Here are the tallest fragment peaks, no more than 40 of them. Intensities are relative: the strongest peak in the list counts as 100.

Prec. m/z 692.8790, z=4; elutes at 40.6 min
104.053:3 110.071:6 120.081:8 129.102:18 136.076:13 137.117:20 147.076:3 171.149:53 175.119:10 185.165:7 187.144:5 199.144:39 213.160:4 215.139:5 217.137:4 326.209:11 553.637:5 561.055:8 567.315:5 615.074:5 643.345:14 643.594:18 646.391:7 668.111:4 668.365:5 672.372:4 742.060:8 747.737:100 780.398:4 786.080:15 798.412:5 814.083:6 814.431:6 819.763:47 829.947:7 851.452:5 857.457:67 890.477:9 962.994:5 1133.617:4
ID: VVITDPEKLDQIRQRESDITKER [90%]
Theoretical neutral mass: 2767.4828 Da; Share of listed intensity explained: 75%; Bond coverage: 9 of 22; From protein: T-complex protein 1 subunit alpha (TCP1, P17987); Protein positions: 252-274; Taxon: Homo sapiens; Measured neutral mass: 2767.487 Da
Annotated peaks: a2 at 171.149 | y1 at 175.119 | internal VI-CO at 185.165 | internal IT-CO at 187.144 | b2 at 199.144 | internal VI at 213.160 | internal IT at 215.139 | y13³⁺ at 553.637 | y20⁴⁺ at 615.074 | y21⁴⁺ at 643.345 | y21⁴⁺ iso1 at 643.594 | y5 at 646.391 | y22⁴⁺ at 668.111 | y22⁴⁺ iso1 at 668.365 | y16³⁺ at 672.372 | y18³⁺ at 747.737 | y19³⁺ at 786.080 | y20³⁺ at 819.763 | y13²⁺ at 829.947 | y21³⁺ at 857.457 | y22³⁺ at 890.477

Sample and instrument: The analysed material came from Homo sapiens. Recorded for this sample: material: cell lysate; method: SILAC, Q Exactive; silac pair: MCF-10A vs MCF-7. The fragments were produced by HCD.